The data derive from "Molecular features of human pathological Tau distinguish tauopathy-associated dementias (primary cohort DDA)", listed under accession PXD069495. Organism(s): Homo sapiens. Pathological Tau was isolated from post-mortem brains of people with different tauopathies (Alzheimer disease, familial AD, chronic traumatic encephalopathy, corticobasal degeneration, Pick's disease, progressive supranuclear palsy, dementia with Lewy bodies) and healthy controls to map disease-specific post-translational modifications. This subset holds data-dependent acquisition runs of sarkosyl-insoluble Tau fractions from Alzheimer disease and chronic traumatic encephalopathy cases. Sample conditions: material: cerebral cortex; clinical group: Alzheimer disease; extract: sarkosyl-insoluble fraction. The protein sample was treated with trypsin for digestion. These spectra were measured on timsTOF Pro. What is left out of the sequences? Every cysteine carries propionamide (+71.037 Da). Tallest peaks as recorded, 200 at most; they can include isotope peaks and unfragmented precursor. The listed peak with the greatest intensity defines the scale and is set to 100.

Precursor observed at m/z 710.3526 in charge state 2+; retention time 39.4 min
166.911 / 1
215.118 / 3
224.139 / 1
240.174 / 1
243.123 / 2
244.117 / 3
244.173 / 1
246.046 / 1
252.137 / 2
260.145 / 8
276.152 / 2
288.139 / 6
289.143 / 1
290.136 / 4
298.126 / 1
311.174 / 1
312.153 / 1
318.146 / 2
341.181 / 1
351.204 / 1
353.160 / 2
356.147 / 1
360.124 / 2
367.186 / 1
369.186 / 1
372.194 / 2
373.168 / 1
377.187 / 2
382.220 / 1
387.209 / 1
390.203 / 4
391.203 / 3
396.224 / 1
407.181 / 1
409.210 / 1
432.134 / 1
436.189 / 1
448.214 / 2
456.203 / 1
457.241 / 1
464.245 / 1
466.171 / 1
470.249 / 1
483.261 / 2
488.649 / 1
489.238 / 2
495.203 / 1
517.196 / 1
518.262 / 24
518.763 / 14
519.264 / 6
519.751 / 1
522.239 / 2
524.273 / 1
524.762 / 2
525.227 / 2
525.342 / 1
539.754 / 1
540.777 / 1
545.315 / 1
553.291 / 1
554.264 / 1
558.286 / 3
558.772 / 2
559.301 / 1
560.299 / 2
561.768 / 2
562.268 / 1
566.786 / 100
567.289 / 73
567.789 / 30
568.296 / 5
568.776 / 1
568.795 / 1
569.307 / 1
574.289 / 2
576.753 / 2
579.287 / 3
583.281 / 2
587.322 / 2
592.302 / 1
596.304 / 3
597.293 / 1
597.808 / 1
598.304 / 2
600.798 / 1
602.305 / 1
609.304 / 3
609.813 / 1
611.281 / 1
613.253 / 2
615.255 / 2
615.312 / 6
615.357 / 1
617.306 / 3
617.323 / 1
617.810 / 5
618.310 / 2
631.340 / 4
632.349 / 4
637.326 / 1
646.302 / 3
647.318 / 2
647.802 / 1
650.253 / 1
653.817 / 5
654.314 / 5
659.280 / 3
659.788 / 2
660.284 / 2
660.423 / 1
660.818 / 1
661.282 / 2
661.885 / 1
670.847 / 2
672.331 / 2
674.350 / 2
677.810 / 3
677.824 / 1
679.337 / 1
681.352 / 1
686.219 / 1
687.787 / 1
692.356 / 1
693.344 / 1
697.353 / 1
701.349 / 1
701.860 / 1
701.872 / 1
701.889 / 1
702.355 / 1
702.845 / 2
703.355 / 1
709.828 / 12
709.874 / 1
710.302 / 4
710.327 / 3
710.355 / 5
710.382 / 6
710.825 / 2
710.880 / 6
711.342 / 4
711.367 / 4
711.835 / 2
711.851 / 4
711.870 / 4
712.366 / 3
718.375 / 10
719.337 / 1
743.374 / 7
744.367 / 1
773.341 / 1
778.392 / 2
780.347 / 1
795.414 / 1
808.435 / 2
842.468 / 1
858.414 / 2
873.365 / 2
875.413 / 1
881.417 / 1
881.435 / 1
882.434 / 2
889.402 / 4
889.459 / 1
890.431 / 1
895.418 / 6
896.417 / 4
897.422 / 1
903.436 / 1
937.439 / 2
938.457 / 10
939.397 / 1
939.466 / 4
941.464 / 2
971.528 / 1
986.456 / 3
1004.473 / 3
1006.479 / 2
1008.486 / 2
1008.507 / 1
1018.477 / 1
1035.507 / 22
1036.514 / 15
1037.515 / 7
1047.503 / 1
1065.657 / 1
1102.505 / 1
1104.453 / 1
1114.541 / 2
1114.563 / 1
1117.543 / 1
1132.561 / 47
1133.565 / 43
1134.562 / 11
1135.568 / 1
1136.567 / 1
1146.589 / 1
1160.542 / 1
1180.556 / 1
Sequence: ICPPGYSLQNEK
Assignment confidence: 99%
Modified residues: only the fixed ones
Chemical formula: C62H98N16O20S
Mass error: +3.0 ppm
Share of listed intensity explained: 59%
Cleavages seen: 10 of 11
Protein match: Fibrillin-1 (FBN1, P35555)
Species: Homo sapiens
Neutral mass: 1418.691 Da
Residues the ladder does not order: E11-K12
Peak identities: 276.152 y2 +EK, 390.203 y3 +N, 518.262 y4 +Q, 631.340 y5 +L, 718.375 y6 +S, 881.435 y7 +Y, 938.457 y8 +G, 1035.507 y9 +P, 1132.561 y10 +P, 566.786 y10²⁺, 653.817 y11²⁺ +C, 288.139 b2 +IC, 372.194 y3-H2O, 373.168 y3-NH3, 1018.477 y9-NH3, 1114.541 y10-H2O, 367.186 b3-H2O, 260.145 a2, 701.349 prec-H2O²⁺, 710.355 prec²⁺, 252.137 internal-PPG, 318.146 internal-PGY, 615.312 internal-PPGYSL, 289.143 b2 M+1, 519.264 y4 M+1, 567.289 y10²⁺ M+1, 567.789 y10²⁺ M+2, 568.296 y10²⁺ M+3, 654.314 y11²⁺ M+1, 939.466 y8 M+1, 1036.514 y9 M+1, 1037.515 y9 M+2, 1133.565 y10 M+1, 1134.562 y10 M+2, 1135.568 y10 M+3